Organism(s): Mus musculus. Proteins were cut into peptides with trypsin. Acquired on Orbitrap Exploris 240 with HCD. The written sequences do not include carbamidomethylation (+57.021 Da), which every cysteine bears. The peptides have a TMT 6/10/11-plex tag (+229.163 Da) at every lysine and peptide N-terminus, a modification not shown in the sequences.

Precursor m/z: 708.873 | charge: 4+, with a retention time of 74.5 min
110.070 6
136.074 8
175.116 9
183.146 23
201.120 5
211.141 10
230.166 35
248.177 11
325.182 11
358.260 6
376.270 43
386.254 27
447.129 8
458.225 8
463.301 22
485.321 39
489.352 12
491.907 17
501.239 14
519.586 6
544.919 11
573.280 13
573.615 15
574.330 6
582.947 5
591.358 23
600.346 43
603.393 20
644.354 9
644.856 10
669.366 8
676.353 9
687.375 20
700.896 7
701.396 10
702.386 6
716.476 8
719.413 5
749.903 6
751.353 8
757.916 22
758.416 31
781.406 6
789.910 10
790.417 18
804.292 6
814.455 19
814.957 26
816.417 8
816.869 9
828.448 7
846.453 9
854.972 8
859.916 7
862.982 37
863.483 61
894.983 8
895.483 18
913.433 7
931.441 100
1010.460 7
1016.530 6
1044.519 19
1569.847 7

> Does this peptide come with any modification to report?
Yes, the peptide carries oxidation on M16.

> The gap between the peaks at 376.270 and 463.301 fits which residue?
Gap: 87.031 | Match: serine (S) | Residue mass: 87.032

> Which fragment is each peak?
376.27 → y1
463.30 → y2
591.36 → y3
719.41 → y4
676.35 → y9++
789.91 → y11++
846.45 → y12++
894.98 → y13++
386.25 → b2
485.32 → b3
600.35 → b4
687.38 → b5
816.42 → b6
931.44 → b7
1044.52 → b8
574.33 → y3-NH3
701.40 → y4-H2O
702.39 → y4-NH3
644.35 → y9-CH4SO++
757.92 → y11-CH4SO++
781.41 → y11-NH3++
814.46 → y12-CH4SO++
862.98 → y13-CH4SO++
669.37 → b5-H2O
913.43 → b7-H2O
358.26 → a2
1016.53 → a8
183.15 → internal LP-CO
201.12 → internal IS
211.14 → internal LP
325.18 → internal PLN
447.13 → internal DSED
230.17 → intact tag
644.86 → y9-CH4SO++ isotope
758.42 → y11-CH4SO++ isotope
790.42 → y11++ isotope
814.96 → y12-CH4SO++ isotope
863.48 → y13-CH4SO++ isotope

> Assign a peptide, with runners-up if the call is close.
GVVDSEDLPLNISREM(+15.99)LQQSK 99%

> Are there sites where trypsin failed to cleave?
1, namely after R14.

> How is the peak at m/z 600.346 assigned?
Peak m/z 600.346 -> b4: the first 4 residues (GVVD), charge 1+.

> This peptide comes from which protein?
Heat shock protein HSP 90-alpha (Hsp90aa1, P07901), residues 388 to 408; the same sequence is also encoded elsewhere (other genes: 1).

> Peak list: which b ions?
b2, b3, b4, b5, b6, b7 and b8.